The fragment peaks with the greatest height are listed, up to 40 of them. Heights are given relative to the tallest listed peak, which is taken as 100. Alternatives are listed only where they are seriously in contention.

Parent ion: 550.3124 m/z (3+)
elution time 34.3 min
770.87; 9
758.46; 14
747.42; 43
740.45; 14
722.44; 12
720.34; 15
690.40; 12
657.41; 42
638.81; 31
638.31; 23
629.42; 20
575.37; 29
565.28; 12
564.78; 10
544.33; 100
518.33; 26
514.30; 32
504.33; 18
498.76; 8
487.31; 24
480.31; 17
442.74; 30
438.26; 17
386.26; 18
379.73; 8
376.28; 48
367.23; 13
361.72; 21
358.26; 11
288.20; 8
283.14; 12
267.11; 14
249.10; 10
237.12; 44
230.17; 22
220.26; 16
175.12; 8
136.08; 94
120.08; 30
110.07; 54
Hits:
1. (+229.16)-HILELANDPELR, probability 99%
PTMs: a TMT 6/10/11-plex tag on the N-terminus
Molecular formula: C70[13C]4H122N19[15N]O22
Precursor mass error: +0.4 ppm
Explained intensity: 19%
Bonds covered: 6 of 11
Neutral mass: 1647.915 Da
Order not shown by the fragments: L3-E4, L5-D8, P9-E10
Annotated peaks: 110.07: imm H, 175.12: y1, 230.17: cleaved tag, 288.20: y2, 361.72: b4(2+), 367.23: b1, 480.31: b2, 514.30: y4, 722.44: b4
Probable co-eluting peptide: (+229.16)-GVTGLTYFDEHGDAQK(+229.16), charge 4, m/z 549.79; its peaks: 376.28: y1, 386.26: b2, 487.31: b3, 504.33: y2, 544.33: b4, 575.37: y3, 657.41: b5, 690.40: y4, 747.42: y5, 758.46: b6

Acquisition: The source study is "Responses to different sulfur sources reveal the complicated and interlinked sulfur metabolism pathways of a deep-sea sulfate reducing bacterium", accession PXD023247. The analysed material came from Oceanidesulfovibrio marinus. Conditions of this sample: run type: fraction series; strain: CS1; material: cells. Proteins were proteolysed with trypsin. Which instrument and fragmentation? Q Exactive Plus and HCD.